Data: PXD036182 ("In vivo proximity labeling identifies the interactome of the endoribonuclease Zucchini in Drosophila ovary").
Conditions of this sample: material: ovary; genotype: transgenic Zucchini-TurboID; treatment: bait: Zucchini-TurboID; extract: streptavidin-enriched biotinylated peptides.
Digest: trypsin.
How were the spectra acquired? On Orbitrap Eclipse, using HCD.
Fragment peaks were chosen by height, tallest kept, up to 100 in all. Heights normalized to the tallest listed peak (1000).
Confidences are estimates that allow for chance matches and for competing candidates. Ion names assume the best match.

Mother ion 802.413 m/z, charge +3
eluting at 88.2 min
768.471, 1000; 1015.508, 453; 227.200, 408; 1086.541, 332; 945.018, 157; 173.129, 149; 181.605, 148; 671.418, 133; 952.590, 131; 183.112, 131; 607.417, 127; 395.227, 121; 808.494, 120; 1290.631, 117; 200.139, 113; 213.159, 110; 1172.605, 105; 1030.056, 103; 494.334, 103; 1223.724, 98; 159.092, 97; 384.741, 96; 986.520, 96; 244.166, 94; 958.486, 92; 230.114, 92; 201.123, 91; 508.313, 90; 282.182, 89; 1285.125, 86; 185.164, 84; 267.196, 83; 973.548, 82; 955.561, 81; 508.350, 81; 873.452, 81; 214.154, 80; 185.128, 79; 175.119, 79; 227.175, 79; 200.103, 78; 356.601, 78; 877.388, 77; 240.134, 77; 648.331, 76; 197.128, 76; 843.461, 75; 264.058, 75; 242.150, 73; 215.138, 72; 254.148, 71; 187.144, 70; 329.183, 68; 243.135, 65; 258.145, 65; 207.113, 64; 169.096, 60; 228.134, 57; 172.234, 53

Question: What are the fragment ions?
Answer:
mz,ion
1015.508,y(9)+
1086.541,y(10)+
607.417,b(6)+
395.227,y(3)+
808.494,b(8)+
1290.631,y(12)+
1172.605,b(11)+
494.334,b(5)+
958.486,y(8)+
508.313,y(4)+
282.182,internal-PAL
955.561,b(9)+
508.350,internal-PALIL
197.128,b(2)+
843.461,y(7)+

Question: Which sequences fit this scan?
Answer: VPALILSNFC(+57.02)GFAGDFSTIFTK
Probability correct: 99%

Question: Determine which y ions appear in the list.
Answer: y3, y4, y7, y8, y9, y10 and y12.

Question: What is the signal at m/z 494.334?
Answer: mz=494.334; ion=b(5)+; description=the first 5 residues (VPALI), charge 1+

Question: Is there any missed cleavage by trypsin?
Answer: None.

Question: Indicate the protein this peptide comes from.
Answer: RE03738p (CG6231, Q8SX51), residues 148 to 169; it is shared, with other genes numbering 1.